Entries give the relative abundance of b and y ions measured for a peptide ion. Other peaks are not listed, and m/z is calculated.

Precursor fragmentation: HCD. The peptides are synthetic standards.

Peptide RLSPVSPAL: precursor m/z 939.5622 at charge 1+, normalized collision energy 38
203.139 17 y2
270.192 23 b2
300.192 100 y3
357.224 39 b3
387.224 67 y4
553.346 22 b5
583.345 23 y6
640.378 31 b6
808.468 29 b8

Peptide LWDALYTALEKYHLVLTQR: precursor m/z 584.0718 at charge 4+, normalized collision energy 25
175.119 1 y1
300.171 20 b2
365.235 1 y6(2+)
404.225 2 y3
415.198 4 b3
433.764 1 y7(2+)
467.273 1 y11(3+)
486.235 2 b4
490.952 1 y12(3+)
517.309 6 y4
524.635 3 y13(3+)
535.608 1 b13(3+)
573.303 2 b14(3+)
578.989 7 y14(3+)
599.319 2 b5
606.326 1 b15(3+)
616.378 5 y5
616.684 7 y15(3+)
640.363 11 y16(3+)
643.864 4 y10(2+)
678.705 100 y17(3+)
700.406 6 y11(2+)
729.462 3 y6
734.380 1 b12(2+)
735.925 8 y12(2+)
740.732 34 y18(3+)
786.449 14 y13(2+)
802.909 2 b13(2+)
859.451 1 b14(2+)
867.981 10 y14(2+)
924.523 3 y15(2+)
960.041 2 y16(2+)
1017.555 1 y17(2+)

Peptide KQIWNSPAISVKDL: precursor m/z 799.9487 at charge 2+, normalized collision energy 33
132.102 2 y1
247.129 5 y2
257.161 22 b2
370.245 39 b3
375.224 100 y3
427.730 2 b7(2+)
463.248 4 b8(2+)
474.292 15 y4
519.790 2 b9(2+)
522.290 1 y10(2+)
556.324 16 b4
561.324 31 y5
563.306 6 b10(2+)
670.367 13 b5
674.408 8 y6
734.401 19 b13(2+)
745.445 2 y7
757.399 22 b6
842.498 21 y8
854.452 2 b7
925.489 29 b8
929.530 10 y9
1038.573 16 b9
1043.573 10 y10
1125.605 13 b10
1224.674 12 b11
1229.652 15 y11
1342.737 8 y12